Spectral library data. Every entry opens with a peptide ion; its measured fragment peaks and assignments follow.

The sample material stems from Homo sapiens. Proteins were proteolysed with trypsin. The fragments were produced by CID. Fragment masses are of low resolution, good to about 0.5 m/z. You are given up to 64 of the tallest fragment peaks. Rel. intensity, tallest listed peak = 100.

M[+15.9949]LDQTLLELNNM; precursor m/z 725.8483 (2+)
378.19 11 y3
416.43 14
457.18 8
491.26 30 y4
492.33 11 y4 iso1
501.67 11
504.34 8 b4
536.46 9
537.41 8
579.46 8
587.41 8 b5-H2O
595.99 19
602.37 10
603.39 15
605.39 12 b5
610.30 13
620.33 56 y5
621.28 18 y5 iso1
636.35 9
642.63 9
649.50 11
650.42 9
651.57 48
652.33 11
654.40 10
665.35 9
666.48 8
667.36 9
670.31 8
671.49 14
672.47 9
678.39 8
680.44 22
681.36 10
688.46 13
689.43 24
690.39 24 a6
691.37 10
696.49 18
697.50 9
698.52 13
699.48 12
700.39 34 b6-H2O
701.37 24
706.47 60
707.43 100
708.46 95
709.44 14
716.67 8 prec-H2O++
813.42 17 b7-H2O
814.44 14
831.45 68 b7
832.54 26 b7 iso1
846.49 9 y7
960.47 57 b8
961.51 19 b8 iso1
974.70 12
1001.70 28
1002.71 20
1003.68 8
1073.56 27 b9
1074.72 9 b9 iso1
1187.64 13 b10
1302.75 8
Conf.: 0.99